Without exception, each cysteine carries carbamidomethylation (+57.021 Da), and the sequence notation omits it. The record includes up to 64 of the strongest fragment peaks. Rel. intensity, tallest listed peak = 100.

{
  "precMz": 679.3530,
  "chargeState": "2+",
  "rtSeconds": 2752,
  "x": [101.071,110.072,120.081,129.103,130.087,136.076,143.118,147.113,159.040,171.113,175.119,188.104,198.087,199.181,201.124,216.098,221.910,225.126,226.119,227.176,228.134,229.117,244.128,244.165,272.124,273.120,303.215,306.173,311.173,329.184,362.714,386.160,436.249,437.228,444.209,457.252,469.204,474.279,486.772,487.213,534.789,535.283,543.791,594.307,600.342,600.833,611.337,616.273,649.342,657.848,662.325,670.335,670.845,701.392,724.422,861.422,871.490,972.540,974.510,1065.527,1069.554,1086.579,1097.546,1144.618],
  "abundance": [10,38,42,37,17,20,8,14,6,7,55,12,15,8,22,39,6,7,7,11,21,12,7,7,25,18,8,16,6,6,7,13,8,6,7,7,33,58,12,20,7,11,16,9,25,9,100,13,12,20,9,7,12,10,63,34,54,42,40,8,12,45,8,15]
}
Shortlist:
1) [Carbamyl]-DINTFIHGNKR (confidence 0.99)
Formula: C58H92N20O18 | Calculated mass: 1356.6898 Da | Bonds covered: 9 of 10
Fragment annotation: 110.072 (Imm-H), 120.081 (Imm-F), 159.040 (b1), 175.119 (y1), 188.104 (internal NT-CO), 198.087 (internal NT-H2O), 216.098 (internal NT), 228.134 (internal IN), 244.128 (a2), 272.124 (b2), 303.215 (y2), 306.173 (y5^2), 311.173 (internal INT-H2O), 329.184 (internal INT), 362.714 (y6^2), 436.249 (y7^2), 437.228 (internal HGNK), 457.252 (y4-NH3), 469.204 (b4-H2O), 474.279 (y4), 486.772 (y8^2), 487.213 (b4), 534.789 (y9-H2O^2), 535.283 (y9-NH3^2), 543.791 (y9^2), 594.307 (y5-NH3), 600.342 (y10^2), 611.337 (y5), 616.273 (b5-H2O), 670.845 (p-NH3^2), 724.422 (y6), 871.490 (y7), 972.540 (y8), 1069.554 (y9-NH3), 1086.579 (y9)

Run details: Organism(s): Homo sapiens. Experimental condition: material: liver tissue; method: LC-MS/MS, Q Exactive HF. Protease used: trypsin. Which fragmentation method? HCD.